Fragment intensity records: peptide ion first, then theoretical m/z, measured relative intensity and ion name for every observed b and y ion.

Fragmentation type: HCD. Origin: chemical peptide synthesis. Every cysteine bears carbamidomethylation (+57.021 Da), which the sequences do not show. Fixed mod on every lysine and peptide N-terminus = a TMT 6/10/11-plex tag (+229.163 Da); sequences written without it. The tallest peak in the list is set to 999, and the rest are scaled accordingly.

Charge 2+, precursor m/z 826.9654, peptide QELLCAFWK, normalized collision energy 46
pico 358.2288 intens. 500 "b1"
pico 376.2757 intens. 310 "y1"
pico 487.2714 intens. 999 "b2"
pico 562.3550 intens. 170 "y2"
pico 600.3555 intens. 490 "b3"
pico 709.4235 intens. 80 "y3"
pico 713.4395 intens. 240 "b4"
pico 780.4606 intens. 40 "y4"
pico 873.4702 intens. 180 "b5"
pico 940.4912 intens. 30 "y5"
pico 944.5073 intens. 60 "b6"

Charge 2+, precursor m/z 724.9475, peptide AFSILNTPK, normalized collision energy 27
pico 301.2073 intens. 407 "b1"
pico 376.2757 intens. 74 "y1"
pico 448.2757 intens. 296 "b2"
pico 473.3285 intens. 999 "y2"
pico 535.3077 intens. 222 "b3"
pico 574.3762 intens. 222 "y3"
pico 648.3918 intens. 407 "b4"
pico 688.4191 intens. 370 "y4"
pico 761.4759 intens. 333 "b5"
pico 801.5032 intens. 333 "y5"
pico 875.5188 intens. 185 "b6"
pico 914.5872 intens. 74 "y6"
pico 976.5665 intens. 259 "b7"
pico 1001.6193 intens. 111 "y7"
pico 1148.6876 intens. 148 "y8"

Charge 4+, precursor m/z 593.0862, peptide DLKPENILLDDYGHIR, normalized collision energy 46
pico 175.1190 intens. 160 "y1"
pico 213.1346 intens. 20 "y3++"
pico 241.6453 intens. 10 "y4++"
pico 288.2030 intens. 50 "y2"
pico 323.1770 intens. 10 "y5++"
pico 345.1971 intens. 110 "b1"
pico 408.2732 intens. 440 "b3++"
pico 425.2619 intens. 30 "y3"
pico 456.7996 intens. 30 "b4++"
pico 458.2812 intens. 50 "b2"
pico 482.2834 intens. 120 "y4"
pico 521.3209 intens. 370 "b5++"
pico 578.3423 intens. 999 "b6++"
pico 634.8843 intens. 100 "b7++"
pico 645.3467 intens. 250 "y5"
pico 691.4264 intens. 20 "b8++"
pico 760.3737 intens. 100 "y6"
pico 815.5391 intens. 30 "b3"
pico 875.4006 intens. 100 "y7"
pico 988.4847 intens. 80 "y8"
pico 1101.5687 intens. 10 "y9"
pico 1155.6774 intens. 10 "b6"

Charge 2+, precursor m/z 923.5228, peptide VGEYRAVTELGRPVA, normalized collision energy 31
pico 286.1761 intens. 80 "y3"
pico 329.2386 intens. 60 "b1"
pico 515.3027 intens. 130 "b3"
pico 612.3828 intens. 270 "y6"
pico 617.8351 intens. 20 "b9++"
pico 666.3751 intens. 320 "y12++"
pico 674.3771 intens. 20 "b10++"
pico 678.3660 intens. 20 "b4"
pico 741.4254 intens. 20 "y7"
pico 759.4072 intens. 40 "y14++"
pico 780.9384 intens. 999 "b12++"
pico 829.4648 intens. 30 "b13++"
pico 834.4671 intens. 70 "b5"
pico 878.9990 intens. 250 "b14++"
pico 905.5042 intens. 40 "b6"
pico 1012.5786 intens. 70 "y10"
pico 1234.6630 intens. 140 "b9"
pico 1331.7430 intens. 40 "y12"
pico 1404.7684 intens. 20 "b11"